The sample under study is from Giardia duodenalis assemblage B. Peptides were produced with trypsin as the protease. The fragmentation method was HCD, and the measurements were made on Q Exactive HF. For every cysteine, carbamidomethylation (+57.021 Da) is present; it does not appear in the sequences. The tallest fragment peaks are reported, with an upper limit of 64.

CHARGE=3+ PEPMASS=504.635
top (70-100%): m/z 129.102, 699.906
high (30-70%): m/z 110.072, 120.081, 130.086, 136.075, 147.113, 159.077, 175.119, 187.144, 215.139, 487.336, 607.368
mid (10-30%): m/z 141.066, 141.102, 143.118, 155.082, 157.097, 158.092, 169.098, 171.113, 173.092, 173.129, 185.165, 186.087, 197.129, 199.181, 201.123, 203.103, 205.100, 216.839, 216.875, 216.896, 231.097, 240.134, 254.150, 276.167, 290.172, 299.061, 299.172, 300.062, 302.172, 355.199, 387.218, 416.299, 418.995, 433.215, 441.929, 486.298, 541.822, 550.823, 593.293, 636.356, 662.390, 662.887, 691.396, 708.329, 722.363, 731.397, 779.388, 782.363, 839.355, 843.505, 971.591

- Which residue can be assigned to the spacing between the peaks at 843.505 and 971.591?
  Taking the difference yields 128.086, in agreement with lysine (K), residue mass 128.095.

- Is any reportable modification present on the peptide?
  No, none to report.

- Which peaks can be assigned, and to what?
  129.10 → y1-H2O
699.91 → y12 2+
147.11 → y1
607.37 → y10 2+
487.34 → y4
130.09 → y1-NH3
171.11 → b2
662.89 → y11-NH3 2+
299.17 → b3
486.30 → y8 2+
143.12 → a2
416.30 → y3
843.51 → y7
691.40 → y12-NH3 2+
550.82 → y9 2+
662.39 → y11-H2O 2+
541.82 → y9-H2O 2+
971.59 → y8

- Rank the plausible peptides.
  1. LGQLEKENLALRK (confident)

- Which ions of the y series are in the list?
  y1, y3, y4, y7, y8, y9, y10 and y12.

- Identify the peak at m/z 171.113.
  Identity of m/z 171.113: b2 - the first 2 residues (LG), charge 1+.

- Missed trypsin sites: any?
  2 (after K6 and R12).